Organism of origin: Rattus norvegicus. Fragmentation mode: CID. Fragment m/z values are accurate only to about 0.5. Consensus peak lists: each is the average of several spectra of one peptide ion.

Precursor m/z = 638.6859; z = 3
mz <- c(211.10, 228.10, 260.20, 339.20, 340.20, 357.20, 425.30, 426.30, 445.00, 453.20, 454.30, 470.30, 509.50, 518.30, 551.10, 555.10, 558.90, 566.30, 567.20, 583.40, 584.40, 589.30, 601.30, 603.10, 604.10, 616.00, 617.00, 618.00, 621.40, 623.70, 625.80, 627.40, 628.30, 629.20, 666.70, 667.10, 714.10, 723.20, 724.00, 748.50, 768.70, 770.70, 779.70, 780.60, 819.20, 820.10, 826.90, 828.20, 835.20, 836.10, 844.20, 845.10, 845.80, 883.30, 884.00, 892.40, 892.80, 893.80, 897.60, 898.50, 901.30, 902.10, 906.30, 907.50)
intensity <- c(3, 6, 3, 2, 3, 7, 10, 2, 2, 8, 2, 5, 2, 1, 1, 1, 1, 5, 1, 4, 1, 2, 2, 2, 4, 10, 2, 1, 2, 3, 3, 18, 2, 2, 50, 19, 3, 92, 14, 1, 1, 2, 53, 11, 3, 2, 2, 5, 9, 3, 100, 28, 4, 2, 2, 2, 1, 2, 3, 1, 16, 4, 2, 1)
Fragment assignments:
260.20 → y2
616.00 → y10++
666.70 → y11++
723.20 → y12++
779.70 → y13++
844.20 → y14++
901.30 → y15++
228.10 → b2
357.20 → b3
470.30 → b4
583.40 → b5
897.60 → b8
828.20 → b14++
835.20 → y14-H2O++
211.10 → b2-NH3
453.20 → b4-NH3
566.30 → b5-NH3
454.30 → b4-NH3 isotope
567.20 → b5-NH3 isotope
584.40 → b5 isotope
898.50 → b8 isotope
First choice: LNELLTNVEELKEEIK
Estimated confidence: 99%
Also possible: nothing close
Mods: none; Molecular formula: C84H144N20O30; Calculated mass: 1913.0357 Da; Organism: Rattus norvegicus; Order not fixed by the main ion series: N7-V8, E9-E14, I15-K16